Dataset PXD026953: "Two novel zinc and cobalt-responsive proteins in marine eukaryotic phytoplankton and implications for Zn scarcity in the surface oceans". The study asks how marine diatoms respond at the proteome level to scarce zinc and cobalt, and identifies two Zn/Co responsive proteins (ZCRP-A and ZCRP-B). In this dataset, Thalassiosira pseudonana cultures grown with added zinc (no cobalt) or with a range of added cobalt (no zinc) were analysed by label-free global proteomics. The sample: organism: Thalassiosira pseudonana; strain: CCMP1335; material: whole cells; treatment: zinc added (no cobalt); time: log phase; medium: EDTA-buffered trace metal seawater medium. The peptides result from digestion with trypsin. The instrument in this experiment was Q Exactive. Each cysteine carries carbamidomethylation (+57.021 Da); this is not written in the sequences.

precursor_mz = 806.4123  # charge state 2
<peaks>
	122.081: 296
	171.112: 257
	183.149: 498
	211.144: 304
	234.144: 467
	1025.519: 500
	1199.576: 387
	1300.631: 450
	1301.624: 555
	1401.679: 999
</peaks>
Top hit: LPTTSSSLYSNNISK (very likely)
Calculated mass: 1610.8152 Da; Error: -3.2 ppm; Share of listed intensity explained: 88%; Bonds covered: 5 of 14; Neutral mass: 1610.810 Da; Stretches of unproven order: L1-P2, S7-I13, S14-K15
Explained peaks: 234.144 = y2+; 1025.519 = y9+; 1199.576 = y11+; 1300.631 = y12+; 1401.679 = y13+; 211.144 = b2+; 183.149 = a2+; 1301.624 = y12+ M+1